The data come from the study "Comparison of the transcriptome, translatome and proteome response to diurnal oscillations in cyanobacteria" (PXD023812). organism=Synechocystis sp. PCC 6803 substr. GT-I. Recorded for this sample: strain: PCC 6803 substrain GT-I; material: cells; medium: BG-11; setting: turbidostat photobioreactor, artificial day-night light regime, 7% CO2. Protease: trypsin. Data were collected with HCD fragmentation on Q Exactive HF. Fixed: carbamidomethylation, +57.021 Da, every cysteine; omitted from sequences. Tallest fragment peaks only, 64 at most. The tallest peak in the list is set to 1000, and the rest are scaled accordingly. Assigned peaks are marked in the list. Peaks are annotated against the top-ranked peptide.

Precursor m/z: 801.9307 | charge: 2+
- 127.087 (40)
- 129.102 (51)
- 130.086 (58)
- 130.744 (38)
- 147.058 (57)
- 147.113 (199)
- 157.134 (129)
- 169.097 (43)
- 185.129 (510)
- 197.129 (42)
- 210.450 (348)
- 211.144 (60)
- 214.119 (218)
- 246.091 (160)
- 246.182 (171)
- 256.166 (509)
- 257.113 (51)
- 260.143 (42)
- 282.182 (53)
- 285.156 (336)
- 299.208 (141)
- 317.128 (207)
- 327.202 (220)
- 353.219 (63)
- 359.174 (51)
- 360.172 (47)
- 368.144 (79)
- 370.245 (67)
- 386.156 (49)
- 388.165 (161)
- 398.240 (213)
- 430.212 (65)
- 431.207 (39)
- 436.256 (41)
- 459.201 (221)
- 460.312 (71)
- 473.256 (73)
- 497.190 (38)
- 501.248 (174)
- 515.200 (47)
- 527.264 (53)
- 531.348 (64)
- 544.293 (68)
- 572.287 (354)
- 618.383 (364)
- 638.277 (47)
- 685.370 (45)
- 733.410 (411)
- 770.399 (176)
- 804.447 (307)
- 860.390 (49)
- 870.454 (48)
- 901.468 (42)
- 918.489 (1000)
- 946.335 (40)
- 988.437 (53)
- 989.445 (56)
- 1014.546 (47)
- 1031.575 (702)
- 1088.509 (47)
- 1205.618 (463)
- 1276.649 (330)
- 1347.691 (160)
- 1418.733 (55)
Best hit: unassigned